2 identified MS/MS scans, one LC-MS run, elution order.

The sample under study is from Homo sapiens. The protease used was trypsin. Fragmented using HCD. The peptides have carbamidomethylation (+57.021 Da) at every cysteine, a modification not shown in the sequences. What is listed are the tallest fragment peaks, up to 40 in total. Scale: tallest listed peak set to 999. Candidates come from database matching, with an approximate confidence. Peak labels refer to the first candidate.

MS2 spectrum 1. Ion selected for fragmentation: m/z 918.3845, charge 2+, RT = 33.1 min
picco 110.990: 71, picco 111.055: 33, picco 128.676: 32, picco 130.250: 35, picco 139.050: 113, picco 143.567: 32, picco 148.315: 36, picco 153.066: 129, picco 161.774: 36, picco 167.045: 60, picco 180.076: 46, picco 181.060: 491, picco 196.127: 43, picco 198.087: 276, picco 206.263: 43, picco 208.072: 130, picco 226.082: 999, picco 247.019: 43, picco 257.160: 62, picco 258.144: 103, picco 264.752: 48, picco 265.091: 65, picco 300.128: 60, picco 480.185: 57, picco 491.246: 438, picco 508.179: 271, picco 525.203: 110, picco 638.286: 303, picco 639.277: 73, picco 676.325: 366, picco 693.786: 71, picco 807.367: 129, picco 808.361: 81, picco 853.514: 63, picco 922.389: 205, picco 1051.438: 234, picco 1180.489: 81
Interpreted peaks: y4 491.246; y6 +GQ 676.325; y7 +M 807.367; y8 +D 922.389; y9 +E 1051.438; y10 +E 1180.489; y2-18 257.160; y2-17 258.144; b2-18 226.082; b5-18 525.203; b6-18 638.286; b6-17 639.277; int GQN 300.128
Top candidate: (ac)-NSGQNLEEDMGQSEQK [90%]
Explained intensity: 58%
Cleavages seen: 6 of 15
Residues the ladder does not order: N1-L6, G11-Q12, S13-K16

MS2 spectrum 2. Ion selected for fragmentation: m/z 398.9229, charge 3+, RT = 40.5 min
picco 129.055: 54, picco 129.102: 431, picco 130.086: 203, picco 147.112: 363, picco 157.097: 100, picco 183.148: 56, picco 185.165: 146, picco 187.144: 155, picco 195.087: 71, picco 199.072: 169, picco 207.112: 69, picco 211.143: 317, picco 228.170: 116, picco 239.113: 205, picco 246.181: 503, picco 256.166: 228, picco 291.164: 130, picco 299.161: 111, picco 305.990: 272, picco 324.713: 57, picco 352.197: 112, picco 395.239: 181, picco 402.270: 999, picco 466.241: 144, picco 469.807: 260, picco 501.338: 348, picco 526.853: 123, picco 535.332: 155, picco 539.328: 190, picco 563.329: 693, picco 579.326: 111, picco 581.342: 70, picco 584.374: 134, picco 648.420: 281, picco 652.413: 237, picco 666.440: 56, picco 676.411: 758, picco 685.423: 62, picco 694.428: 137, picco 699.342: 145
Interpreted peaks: y1 +K 147.112; y2 +V 246.181; y4 +GV 402.270; y5 +V 501.338; y9^2 469.807; b5 581.342; b6 +L 694.428; y1-18 129.102; y1-17 130.086; y2-18 228.170; b3-18 395.239; b5-18 563.329; b6-18 676.411; int VG 157.097; int VGV 256.166
Top candidate: (ac)-TLRPALVGVVK [99%]
Explained intensity: 60%
Cleavages seen: 6 of 10
Residues the ladder does not order: T1-L2, R3-A5, G8-V9